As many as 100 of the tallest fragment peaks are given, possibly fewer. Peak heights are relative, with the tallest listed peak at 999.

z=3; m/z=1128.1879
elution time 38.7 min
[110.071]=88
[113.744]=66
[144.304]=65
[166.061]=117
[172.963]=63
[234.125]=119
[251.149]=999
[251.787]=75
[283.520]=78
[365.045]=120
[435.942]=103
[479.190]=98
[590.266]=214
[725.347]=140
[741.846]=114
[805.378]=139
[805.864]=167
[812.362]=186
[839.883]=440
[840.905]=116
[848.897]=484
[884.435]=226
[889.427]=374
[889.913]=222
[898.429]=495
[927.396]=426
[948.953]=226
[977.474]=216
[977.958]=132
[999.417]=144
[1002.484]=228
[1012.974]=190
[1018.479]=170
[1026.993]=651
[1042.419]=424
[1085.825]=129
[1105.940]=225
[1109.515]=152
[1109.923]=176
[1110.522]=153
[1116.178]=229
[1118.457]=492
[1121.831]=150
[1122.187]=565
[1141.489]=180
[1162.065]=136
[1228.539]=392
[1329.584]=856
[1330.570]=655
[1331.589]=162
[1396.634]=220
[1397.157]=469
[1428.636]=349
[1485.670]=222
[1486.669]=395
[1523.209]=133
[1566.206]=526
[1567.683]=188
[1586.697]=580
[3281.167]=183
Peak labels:
- 725.347: y5
- 812.362: y6 +S
- 927.396: y7 +D
- 1042.419: y8 +D
- 1141.489: y9 +V
- 1228.539: y10 +S
- 1329.584: y11 +T
- 1428.636: y12 +V
- 1485.670: y13 +G
- 1586.697: y14 +T
- 1396.634: y26++
- 1566.206: y29++ +SHD
- 251.149: b2 +LH
- 590.266: b5 +SHD
- 805.378: b15++
- 848.897: b16++ +S
- 898.429: b17++ +V
- 948.953: b18++ +T
- 977.474: b19++ +G
- 1026.993: b20++ +V
- 839.883: b16-H2O++
- 889.427: b17-H2O++
- 889.913: b17-NH3++
- 1018.479: b20-NH3++
- 1162.065: b23-NH3++
- 1121.831: precursor-H2O+++
- 1122.187: precursor-NH3+++
- 110.071: immonium H
- 1486.669: y13 isotope
Suggested sequence: LHSHDVRYGSGSGQQSVTGVTSVDDSNSYWR selected as M+1 (confidence 90%)
PTMs: none
Backbone bonds with an ion: 14 of 30
From protein: Stromal cell-derived factor 2 (SDF2, Q99470)
Organism: Homo sapiens
Precursor neutral mass: 3381.542 Da (M+1 peak)
Residues whose order the peaks leave open: L1-H2, S3-D5, V6-Q15, N27-R31

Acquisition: The sample is from Homo sapiens. Protease: trypsin. MS/MS fragmentation: HCD.